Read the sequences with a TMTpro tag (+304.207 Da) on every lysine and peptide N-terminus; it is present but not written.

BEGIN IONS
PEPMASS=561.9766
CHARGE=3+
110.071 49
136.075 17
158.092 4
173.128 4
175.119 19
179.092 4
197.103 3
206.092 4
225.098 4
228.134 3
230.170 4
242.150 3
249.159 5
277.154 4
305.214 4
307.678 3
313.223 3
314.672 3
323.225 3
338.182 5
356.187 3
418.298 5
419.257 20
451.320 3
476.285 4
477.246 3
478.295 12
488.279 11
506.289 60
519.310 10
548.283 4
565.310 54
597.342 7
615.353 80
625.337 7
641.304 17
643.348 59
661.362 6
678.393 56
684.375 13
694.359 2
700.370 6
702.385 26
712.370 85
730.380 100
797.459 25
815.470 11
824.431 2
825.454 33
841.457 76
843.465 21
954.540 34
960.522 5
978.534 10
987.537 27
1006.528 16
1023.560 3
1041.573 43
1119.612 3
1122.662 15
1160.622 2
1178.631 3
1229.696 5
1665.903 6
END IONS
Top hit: NSHSLYLAGVYR - confident, 99%
Formula: C70[13C]7H119N19[15N]2O21
Precursor error: +0.9 ppm
Share of listed intensity explained: 84%
Backbone bonds with an ion: 9 of 11
From protein: Coatomer subunit gamma-2 (Copg2, Q9QXK3)
Position in protein: 821-832
Peak annotations: 110.071 = immonium H | 136.075 = immonium Y | 158.092 = y1-NH3 | 175.119 = y1 | 197.103 = int. SH-CO | 225.098 = int. SH | 228.134 = int. AGV | 242.150 = int. LAG | 249.159 = int. LY-CO | 277.154 = int. LY | 305.214 = intact tag | 338.182 = y2 | 419.257 = b1 | 477.246 = y4-NH3 | 478.295 = a2 | 488.279 = b2-H2O | 506.289 = b2 | 548.283 = y5-NH3 | 565.310 = y5 | 615.353 = a3 | 625.337 = b3-H2O | 643.348 = b3 | 661.362 = y6-NH3 | 678.393 = y6 | 702.385 = a4 | 712.370 = b4-H2O | 730.380 = b4 | 815.470 = a5 | 824.431 = y7-NH3 | 825.454 = b5-H2O | 841.457 = y7 | 843.465 = b5 | 954.540 = y8 | 978.534 = a6 | 1006.528 = b6 | 1023.560 = y9-H2O | 1041.573 = y9 | 1119.612 = b7 | 1160.622 = y10-H2O | 1178.631 = y10

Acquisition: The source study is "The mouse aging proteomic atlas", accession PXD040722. Organism: Mus musculus. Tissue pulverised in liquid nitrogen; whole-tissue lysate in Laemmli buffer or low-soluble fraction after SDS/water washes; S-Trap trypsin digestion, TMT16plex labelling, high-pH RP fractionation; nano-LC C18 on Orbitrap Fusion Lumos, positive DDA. The sample: strain: C57BL/6J; genotype: wild type; mixed in run: ages 6, 15, 24 and 30 months. The digestion used trypsin. MS used: Orbitrap Fusion Lumos.